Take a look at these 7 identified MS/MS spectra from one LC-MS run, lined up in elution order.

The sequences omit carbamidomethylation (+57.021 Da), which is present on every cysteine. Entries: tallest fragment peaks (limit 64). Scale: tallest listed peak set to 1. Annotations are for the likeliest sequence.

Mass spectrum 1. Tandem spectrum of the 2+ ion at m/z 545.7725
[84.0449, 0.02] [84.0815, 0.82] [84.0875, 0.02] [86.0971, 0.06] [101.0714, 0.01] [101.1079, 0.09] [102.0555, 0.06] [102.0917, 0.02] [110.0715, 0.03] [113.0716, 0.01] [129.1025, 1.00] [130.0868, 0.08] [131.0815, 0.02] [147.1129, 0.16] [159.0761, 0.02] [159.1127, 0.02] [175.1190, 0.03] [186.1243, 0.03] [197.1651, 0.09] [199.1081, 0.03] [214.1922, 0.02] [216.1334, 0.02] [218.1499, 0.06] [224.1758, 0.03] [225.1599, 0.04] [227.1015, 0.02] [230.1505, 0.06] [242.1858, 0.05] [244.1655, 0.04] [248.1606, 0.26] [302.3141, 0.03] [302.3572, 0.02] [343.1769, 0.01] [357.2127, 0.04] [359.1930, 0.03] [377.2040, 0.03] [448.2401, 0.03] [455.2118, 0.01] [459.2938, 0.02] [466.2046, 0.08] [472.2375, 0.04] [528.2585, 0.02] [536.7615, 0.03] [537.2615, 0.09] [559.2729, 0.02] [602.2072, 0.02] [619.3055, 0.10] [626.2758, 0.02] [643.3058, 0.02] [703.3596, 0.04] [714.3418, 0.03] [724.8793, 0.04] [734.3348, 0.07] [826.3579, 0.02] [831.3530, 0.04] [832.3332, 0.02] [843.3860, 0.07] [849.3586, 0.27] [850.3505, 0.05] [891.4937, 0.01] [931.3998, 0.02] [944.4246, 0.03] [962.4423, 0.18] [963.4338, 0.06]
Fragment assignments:
129.1025  y1-H2O
84.0815  imm K-NH3
849.3586  y8
248.1606  y2
962.4423  y9
147.1129  y1
619.3055  y6
101.1079  a1
537.2615  precursor-NH3++
130.0868  y1-NH3
734.3348  y7
843.3860  b8
102.0555  imm E
230.1505  y2-H2O
86.0971  imm L/I
242.1858  b2
357.2127  b3
225.1599  b2-NH3
472.2375  b4
831.3530  y8-H2O
359.1930  y3-H2O
224.1758  b2-H2O
714.3418  b7
377.2040  y3
536.7615  precursor-H2O++
448.2401  y4
944.4246  b9
84.0449  imm E-H2O
826.3579  b8-NH3
832.3332  y8-NH3
214.1922  a2
643.3058  b6
626.2758  b6-NH3
455.2118  b4-NH3
Proposed peptides:
1) KLDDGNAETK - 99%

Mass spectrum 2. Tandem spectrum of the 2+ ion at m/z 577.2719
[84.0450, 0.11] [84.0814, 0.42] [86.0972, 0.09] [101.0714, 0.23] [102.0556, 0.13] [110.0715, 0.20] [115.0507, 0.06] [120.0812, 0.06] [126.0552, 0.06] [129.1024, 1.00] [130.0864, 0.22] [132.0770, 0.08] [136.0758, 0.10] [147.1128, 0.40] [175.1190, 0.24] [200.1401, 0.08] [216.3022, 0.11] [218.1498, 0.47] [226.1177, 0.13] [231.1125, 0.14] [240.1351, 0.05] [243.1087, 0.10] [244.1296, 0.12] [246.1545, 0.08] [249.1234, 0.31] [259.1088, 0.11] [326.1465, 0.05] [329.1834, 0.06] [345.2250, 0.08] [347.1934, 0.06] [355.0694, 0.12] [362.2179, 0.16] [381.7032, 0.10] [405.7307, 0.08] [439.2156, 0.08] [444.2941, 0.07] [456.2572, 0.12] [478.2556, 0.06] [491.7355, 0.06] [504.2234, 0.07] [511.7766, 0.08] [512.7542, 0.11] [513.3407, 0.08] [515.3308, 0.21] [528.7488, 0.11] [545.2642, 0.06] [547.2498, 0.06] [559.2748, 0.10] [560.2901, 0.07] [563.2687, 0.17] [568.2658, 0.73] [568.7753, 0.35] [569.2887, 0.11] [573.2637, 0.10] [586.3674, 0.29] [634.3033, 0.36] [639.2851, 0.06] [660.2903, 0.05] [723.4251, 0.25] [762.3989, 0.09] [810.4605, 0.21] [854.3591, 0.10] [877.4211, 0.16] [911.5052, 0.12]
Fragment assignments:
129.1024  y1-H2O
568.2658  precursor-H2O++
218.1498  y2
84.0814  imm K-NH3
147.1128  y1
634.3033  y6
249.1234  a2
130.0864  y1-NH3
563.2687  y5
877.4211  y8
102.0556  a1
512.7542  y9++
84.0450  imm E-H2O
259.1088  b2-H2O
573.2637  b5-H2O
381.7032  y7++
762.3989  y7
439.2156  y8++
200.1401  y2-H2O
504.2234  b9++
347.1934  y3
120.0812  imm F
545.2642  y5-H2O
329.1834  y3-H2O
660.2903  b6-H2O
Proposed peptides:
1) EFDKASEEAK - 99%
Further peaks fit a co-eluting peptide: GGQTSHAAVVAR, 2+, precursor 577.31. Ions: b2 115.0507, y1 175.1190, b3 243.1087, y2 246.1545, y3 345.2250, y4 444.2941, y5 515.3308, y6 586.3674, b7 639.2851, y7 723.4251, y8 810.4605, y9 911.5052

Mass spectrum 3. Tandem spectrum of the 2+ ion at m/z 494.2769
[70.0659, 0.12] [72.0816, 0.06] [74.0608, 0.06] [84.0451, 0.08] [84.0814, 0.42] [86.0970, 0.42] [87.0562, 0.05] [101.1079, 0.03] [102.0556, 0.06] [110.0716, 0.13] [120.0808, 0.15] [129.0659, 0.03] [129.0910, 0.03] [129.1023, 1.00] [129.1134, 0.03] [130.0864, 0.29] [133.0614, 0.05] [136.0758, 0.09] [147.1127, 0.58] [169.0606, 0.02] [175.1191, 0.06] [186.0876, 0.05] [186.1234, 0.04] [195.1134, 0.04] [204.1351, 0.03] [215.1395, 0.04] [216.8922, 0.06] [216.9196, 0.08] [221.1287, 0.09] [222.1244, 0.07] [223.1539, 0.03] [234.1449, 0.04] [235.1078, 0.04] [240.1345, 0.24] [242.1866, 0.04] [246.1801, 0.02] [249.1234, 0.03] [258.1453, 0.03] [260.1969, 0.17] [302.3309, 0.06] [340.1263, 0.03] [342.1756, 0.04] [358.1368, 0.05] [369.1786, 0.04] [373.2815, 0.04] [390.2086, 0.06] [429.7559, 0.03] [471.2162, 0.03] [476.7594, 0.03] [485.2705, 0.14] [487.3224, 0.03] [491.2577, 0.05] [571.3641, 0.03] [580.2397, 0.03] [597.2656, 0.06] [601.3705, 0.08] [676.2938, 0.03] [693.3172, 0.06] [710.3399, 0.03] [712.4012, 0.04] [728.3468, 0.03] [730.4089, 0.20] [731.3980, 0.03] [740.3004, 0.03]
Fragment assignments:
129.1023  y1-H2O
147.1127  y1
84.0814  imm K-NH3
86.0970  imm L/I
130.0864  y1-NH3
240.1345  b2-H2O
730.4089  y6
260.1969  y2
485.2705  precursor-H2O++
601.3705  y5
84.0451  imm E-H2O
102.0556  a1
597.2656  b5-H2O
87.0562  imm N
358.1368  internal ENN
712.4012  y6-H2O
342.1756  internal NNL
242.1866  y2-H2O
369.1786  b3-H2O
373.2815  y3
710.3399  b6-H2O
101.1079  imm K
258.1453  b2
429.7559  y7++
471.2162  internal ENNL
340.1263  internal ENN-H2O
487.3224  y4
Proposed peptides:
1) EKENNLLK - 99%

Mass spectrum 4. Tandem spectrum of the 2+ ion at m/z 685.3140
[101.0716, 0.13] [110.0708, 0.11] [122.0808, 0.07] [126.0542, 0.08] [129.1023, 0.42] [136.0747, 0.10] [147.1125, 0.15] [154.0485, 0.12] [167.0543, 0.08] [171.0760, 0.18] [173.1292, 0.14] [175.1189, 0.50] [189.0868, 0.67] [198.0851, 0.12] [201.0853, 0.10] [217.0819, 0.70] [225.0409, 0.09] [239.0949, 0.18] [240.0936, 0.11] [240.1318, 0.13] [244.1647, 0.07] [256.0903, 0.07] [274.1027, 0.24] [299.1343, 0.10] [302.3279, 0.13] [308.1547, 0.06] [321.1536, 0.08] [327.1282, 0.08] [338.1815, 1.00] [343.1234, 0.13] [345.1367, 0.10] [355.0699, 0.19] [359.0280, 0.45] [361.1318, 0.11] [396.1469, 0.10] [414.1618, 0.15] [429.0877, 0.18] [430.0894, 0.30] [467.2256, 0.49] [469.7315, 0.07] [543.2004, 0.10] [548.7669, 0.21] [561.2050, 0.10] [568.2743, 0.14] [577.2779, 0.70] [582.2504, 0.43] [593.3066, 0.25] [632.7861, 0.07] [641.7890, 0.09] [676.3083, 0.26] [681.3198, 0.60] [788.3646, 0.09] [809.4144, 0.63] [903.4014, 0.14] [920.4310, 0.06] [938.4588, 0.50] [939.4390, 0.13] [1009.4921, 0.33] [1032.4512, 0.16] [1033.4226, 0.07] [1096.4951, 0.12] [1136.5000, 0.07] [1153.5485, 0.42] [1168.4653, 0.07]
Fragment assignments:
338.1815  y2
217.0819  b2
577.2779  y10++
189.0868  a2
809.4144  y6
681.3198  y5
938.4588  y7
175.1189  y1
467.2256  y3
582.2504  y4
1153.5485  y10
1009.4921  y8
676.3083  precursor-H2O++
274.1027  b3
548.7669  y9++
1032.4512  b10
414.1618  b5-H2O
903.4014  b9
568.2743  y10-H2O++
343.1234  b4-H2O
361.1318  b4
136.0747  imm Y
201.0853  internal AE
543.2004  b6-H2O
321.1536  y2-NH3
256.0903  b3-H2O
469.7315  y7++
632.7861  y11-H2O++
Proposed peptides:
1) SEGSAEKVDEYR - 99%

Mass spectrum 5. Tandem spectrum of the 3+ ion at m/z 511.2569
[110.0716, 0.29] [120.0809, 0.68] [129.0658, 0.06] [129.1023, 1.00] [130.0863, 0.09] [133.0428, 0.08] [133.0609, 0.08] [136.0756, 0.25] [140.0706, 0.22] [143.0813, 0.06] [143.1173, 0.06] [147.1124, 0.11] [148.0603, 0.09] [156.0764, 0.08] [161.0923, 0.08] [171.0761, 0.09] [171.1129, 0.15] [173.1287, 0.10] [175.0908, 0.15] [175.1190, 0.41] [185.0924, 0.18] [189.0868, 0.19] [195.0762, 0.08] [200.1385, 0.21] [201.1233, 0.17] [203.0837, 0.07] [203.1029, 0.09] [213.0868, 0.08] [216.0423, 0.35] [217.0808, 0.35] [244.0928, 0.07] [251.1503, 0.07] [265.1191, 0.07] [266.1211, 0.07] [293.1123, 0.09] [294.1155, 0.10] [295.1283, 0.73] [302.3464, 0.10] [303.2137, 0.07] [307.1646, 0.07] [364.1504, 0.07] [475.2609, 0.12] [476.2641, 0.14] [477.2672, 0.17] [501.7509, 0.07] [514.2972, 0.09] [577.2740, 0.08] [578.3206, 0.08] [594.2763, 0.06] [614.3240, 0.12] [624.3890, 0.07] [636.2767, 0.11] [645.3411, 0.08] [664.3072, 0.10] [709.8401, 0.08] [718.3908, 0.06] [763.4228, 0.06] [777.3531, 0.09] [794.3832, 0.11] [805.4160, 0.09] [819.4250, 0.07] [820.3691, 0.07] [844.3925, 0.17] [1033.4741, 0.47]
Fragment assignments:
1033.4741  y10
175.1190  y1
171.1129  b2
664.3072  y6
577.2740  y5
709.8401  y14++
143.1173  a2
Proposed peptides:
1) LGEAKPGQSSAEMAR - 90%

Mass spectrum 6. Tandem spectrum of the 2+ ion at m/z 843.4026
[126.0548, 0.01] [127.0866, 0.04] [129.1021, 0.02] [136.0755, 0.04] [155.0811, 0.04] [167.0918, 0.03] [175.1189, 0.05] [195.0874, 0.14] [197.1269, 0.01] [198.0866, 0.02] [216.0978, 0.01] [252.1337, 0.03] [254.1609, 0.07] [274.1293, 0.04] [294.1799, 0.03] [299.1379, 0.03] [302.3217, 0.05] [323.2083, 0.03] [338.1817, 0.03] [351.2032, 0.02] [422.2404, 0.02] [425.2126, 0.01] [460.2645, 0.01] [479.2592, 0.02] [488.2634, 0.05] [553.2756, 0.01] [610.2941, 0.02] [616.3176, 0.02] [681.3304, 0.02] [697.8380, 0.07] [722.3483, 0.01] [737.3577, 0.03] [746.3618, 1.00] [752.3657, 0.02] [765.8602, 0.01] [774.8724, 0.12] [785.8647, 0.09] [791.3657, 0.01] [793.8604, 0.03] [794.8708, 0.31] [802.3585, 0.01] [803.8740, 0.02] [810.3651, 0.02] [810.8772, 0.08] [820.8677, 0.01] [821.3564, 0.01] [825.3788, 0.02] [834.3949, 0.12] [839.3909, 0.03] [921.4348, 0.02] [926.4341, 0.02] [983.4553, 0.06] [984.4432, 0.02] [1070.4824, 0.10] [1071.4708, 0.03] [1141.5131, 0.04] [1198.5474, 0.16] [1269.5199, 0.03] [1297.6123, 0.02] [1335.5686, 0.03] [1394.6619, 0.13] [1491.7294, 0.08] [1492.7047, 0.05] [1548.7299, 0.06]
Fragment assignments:
746.3618  y17++
1198.5474  y14
195.0874  b2
1394.6619  y16
774.8724  y18++
834.3949  precursor-H2O++
1070.4824  y12
1491.7294  y17
697.8380  y16++
983.4553  y11
1548.7299  y18
488.2634  b5
175.1189  y1
136.0755  imm Y
1141.5131  y13
155.0811  internal GP
274.1293  b3-H2O
127.0866  internal GP-CO
252.1337  internal GPP
737.3577  y17-H2O++
338.1817  y2
167.0918  a2
294.1799  internal PPV
839.3909  y9
351.2032  internal GPPV
1297.6123  y15
616.3176  b7
610.2941  y6
198.0866  internal GAS-H2O
926.4341  y10
752.3657  y8
422.2404  internal PPVGA
681.3304  y7
216.0978  internal GAS
765.8602  y18-H2O++
197.1269  internal PV
460.2645  a5
553.2756  y5
425.2126  y3
Proposed peptides:
1) HGPPVGASGSSAAGGASYR - 99%

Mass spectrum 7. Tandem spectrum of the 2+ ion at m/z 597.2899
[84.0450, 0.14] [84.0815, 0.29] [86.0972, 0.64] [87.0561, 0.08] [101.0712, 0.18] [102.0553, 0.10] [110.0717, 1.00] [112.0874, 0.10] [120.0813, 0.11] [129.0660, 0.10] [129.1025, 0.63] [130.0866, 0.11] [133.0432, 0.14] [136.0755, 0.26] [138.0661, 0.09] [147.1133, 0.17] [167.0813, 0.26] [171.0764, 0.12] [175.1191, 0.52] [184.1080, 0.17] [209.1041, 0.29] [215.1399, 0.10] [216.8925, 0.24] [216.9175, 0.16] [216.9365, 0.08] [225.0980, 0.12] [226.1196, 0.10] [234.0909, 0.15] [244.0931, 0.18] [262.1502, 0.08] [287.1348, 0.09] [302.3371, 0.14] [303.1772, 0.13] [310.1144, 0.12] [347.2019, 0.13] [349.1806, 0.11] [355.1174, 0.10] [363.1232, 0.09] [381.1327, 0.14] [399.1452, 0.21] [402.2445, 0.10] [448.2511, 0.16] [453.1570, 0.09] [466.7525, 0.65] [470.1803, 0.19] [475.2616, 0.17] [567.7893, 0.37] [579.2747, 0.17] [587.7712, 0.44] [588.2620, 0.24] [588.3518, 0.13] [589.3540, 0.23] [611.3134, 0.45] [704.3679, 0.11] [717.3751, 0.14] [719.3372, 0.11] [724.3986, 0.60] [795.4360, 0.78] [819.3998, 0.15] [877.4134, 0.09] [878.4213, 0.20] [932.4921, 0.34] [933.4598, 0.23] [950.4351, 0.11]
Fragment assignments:
110.0717  imm H
795.4360  y7
466.7525  y8++
86.0972  imm L/I
724.3986  y6
175.1191  y1
611.3134  y5
932.4921  y8
209.1041  internal HA
136.0755  imm Y
399.1452  b3
470.1803  b4
448.2511  y4
234.0909  a2
133.0432  a1
381.1327  b3-H2O
349.1806  y3
112.0874  imm R-NH3
262.1502  y2
Proposed peptides:
1) CTHALYVSSR - 99%
Further peaks fit a co-eluting peptide: AGDACESVVAGR, 2+, precursor 596.27. Ions: b2 129.0660, b3 244.0931, y3 303.1772, y4 402.2445, y8 877.4134

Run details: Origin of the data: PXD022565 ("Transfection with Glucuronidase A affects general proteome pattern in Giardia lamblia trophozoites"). The sample originates from Giardia duodenalis assemblage B. Trophozoite pellets lysed in 8 M urea, reduced, alkylated, acetone precipitated, trypsin digested; 500 ng injected in triplicate on EASY-nLC 1000 C18 60 min gradient, Q Exactive HF, top-15 data-dependent acquisition. Sample details: strain: WBC6; material: trophozoites; genotype: wild type (untransfected); medium: modified TYI-S-33. Cleavage enzyme: trypsin. MS instrument: Q Exactive HF | fragmentation: HCD.